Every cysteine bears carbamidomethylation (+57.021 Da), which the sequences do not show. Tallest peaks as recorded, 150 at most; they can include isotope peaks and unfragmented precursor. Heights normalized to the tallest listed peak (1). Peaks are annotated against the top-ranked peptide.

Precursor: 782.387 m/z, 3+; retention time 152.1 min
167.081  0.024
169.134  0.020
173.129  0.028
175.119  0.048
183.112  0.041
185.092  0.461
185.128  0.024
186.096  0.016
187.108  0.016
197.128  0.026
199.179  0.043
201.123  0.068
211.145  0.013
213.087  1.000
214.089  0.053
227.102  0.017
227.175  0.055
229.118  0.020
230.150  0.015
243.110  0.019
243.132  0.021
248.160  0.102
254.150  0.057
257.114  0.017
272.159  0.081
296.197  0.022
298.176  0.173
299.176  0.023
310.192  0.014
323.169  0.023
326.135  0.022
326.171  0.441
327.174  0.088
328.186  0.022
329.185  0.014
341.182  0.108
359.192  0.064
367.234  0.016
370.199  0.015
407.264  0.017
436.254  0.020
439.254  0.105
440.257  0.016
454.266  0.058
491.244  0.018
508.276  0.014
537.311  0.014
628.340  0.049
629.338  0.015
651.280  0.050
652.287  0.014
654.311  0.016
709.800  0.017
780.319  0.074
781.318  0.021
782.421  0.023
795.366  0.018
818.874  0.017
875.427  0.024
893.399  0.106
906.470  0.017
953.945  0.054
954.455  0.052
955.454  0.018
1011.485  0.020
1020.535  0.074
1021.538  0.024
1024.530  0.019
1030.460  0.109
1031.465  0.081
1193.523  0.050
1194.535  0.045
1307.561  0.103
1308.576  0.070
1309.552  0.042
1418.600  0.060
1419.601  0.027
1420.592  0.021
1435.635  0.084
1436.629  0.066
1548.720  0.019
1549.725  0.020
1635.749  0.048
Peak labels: 173.129 -> int(LS-CO), 183.112 -> int(LS-H2O), 185.092 -> a2, 185.128 -> int(AL), 186.096 -> a2 isotope, 199.179 -> int(LL-CO), 201.123 -> int(LS), 213.087 -> b2, 214.089 -> b2 isotope, 227.175 -> int(LL), 230.150 -> y2-H2O, 243.110 -> int(QN), 243.132 -> int(LE), 248.160 -> y2, 254.150 -> int(LSA-H2O), 272.159 -> int(LSA), 298.176 -> a3, 299.176 -> a3 isotope, 326.171 -> b3, 327.174 -> b3 isotope, 359.192 -> y3-H2O, 439.254 -> b4, 440.257 -> b4 isotope, 491.244 -> y4, 508.276 -> b5-H2O, 651.280 -> y5, 652.287 -> y5 isotope, 709.800 -> y11-NH3(2+), 780.319 -> y6, 781.318 -> y6 isotope, 893.399 -> y7, 953.945 -> y16(2+), 1030.460 -> y8, 1031.465 -> y8 isotope, 1193.523 -> y9, 1194.535 -> y9 isotope, 1307.561 -> y10, 1418.600 -> y11-NH3, 1419.601 -> y11-NH3 isotope, 1420.592 -> y11-NH3 2nd isotope, 1435.635 -> y11, 1436.629 -> y11 isotope, 1548.720 -> y12, 1549.725 -> y12 isotope, 1635.749 -> y13
Suggested sequence: [Delta:H(2)C(2)]-DALLSALSIQNYHLECNETK (confidence 90%)
Theoretical neutral mass: 2344.1369 Da
Explained intensity: 79%
Protein match: Spectrin beta chain, non-erythrocytic 1 (Sptbn1, Q62261)
Neutral mass: 2344.139 Da

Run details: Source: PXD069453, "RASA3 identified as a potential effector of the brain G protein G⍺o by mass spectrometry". Source organism: Mus musculus. Experimental condition: material: whole brain lysate immunoprecipitate; treatment: anti-Gαo IP, GDP; dose: 100 µM nucleotide; extract: gel plug in-gel tryptic digest. Digestion: trypsin. MS instrument: Q Exactive Plus.